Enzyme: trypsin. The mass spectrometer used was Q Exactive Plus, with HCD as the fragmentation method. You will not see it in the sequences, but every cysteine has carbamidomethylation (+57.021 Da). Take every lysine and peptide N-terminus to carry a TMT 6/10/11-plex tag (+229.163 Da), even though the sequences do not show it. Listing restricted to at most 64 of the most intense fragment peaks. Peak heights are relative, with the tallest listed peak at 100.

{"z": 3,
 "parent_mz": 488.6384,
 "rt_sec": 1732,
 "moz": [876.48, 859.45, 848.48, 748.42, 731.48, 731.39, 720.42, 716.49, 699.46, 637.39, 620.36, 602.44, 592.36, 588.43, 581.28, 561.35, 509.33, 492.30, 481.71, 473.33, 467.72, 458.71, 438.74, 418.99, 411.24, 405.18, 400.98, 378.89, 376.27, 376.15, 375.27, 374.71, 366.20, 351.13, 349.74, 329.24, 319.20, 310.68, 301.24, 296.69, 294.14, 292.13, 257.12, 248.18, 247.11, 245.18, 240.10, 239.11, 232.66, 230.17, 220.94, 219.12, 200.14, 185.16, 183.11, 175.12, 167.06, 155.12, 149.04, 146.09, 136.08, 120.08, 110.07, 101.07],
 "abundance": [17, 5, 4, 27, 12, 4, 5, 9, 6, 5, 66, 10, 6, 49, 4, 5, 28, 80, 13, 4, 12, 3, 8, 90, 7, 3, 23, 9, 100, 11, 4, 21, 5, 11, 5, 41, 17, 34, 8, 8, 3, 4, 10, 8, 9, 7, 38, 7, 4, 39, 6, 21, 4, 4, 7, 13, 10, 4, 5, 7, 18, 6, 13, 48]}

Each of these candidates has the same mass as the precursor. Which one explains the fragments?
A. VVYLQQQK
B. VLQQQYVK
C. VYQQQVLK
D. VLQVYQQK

C, i.e. VYQQQVLK. Count of matched b and y ions: 2 for A, 2 for B, 9 for C and 2 for D.

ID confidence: firm, 99%
Fragment matches: [(101.07, "imm. Q"), (136.08, "imm. Y"), (230.17, "whole tag"), (245.18, "y2++"), (257.12, "internal-QQ"), (292.13, "internal-YQ"), (301.24, "a1"), (329.24, "b1"), (376.27, "y1"), (492.30, "b2"), (588.43, "y3"), (592.36, "a3"), (620.36, "b3"), (699.46, "y4-NH3"), (716.49, "y4"), (720.42, "a4"), (731.39, "b4-NH3"), (748.42, "b4"), (848.48, "a5"), (859.45, "b5-NH3"), (876.48, "b5")]